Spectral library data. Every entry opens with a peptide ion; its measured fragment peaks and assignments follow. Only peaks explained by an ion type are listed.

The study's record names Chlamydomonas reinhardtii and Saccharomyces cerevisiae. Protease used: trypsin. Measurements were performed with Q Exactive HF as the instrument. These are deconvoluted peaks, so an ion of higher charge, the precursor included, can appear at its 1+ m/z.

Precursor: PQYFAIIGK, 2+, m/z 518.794
84.045  9 Q-NH3 immonium;
84.081  31 K-NH3 immonium;
86.097  100 L/I immonium;
101.071  8 Q immonium;
120.081  39 F immonium;
129.102  51 y1-H2O;
130.087  17 y1-NH3;
136.076  23 Y immonium;
143.118  27 int. IG-CO;
147.113  30 y1;
157.133  6 int. AI-CO;
171.113  8 int. IG;
185.129  7 int. AI;
186.123  9 y2-H2O;
187.108  9 y2-NH3;
198.124  16 a2;
204.135  44 y2;
226.119  48 b2;
311.138  7 int. YF;
317.219  25 y3;
332.197  9 int. FAI;
382.177  26 int. YFA;
389.181  12 b3;
495.262  10 int. YFAI;
607.288  15 b5;
648.409  7 y6;
720.375  9 b6;
811.468  16 y7
Reliability: very high